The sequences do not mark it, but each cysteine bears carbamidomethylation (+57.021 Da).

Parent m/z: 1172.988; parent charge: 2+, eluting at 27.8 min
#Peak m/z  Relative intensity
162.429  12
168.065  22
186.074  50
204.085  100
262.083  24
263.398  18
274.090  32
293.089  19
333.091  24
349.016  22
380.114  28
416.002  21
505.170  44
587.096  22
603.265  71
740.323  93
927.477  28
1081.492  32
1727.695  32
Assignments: y5 603.265; y6 740.323; y9 1081.492; b2 262.083; b4 505.170
Candidate: TCQDIDECLEQNVHCGPNR
Probability: 90%
Chemical formula: C91H145N31O36S3
Bond coverage: 5 of 18
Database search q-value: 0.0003
Protein: Hemicentin-1 (HMCN1, Q96RW7)
Observed mass: 2343.961 Da
Order not shown by the fragments: T1-C2, Q3-D4, I5-E10, Q11-V13, C15-R19

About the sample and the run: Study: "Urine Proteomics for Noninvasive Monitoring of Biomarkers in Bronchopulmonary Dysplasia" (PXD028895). Organism of origin: Homo sapiens. Feasibility study of urine proteomics in extremely low gestational age newborns at risk for bronchopulmonary dysplasia, using urine collected within 72 hours of birth. About half of the infants later developed bronchopulmonary dysplasia and half served as controls. Sample details: material: urine; time: within 72 hours of birth; extract: MStern Blotting tryptic digest. Cleaved with trypsin. Tandem mass spectra were obtained on Q Exactive by means of HCD fragmentation.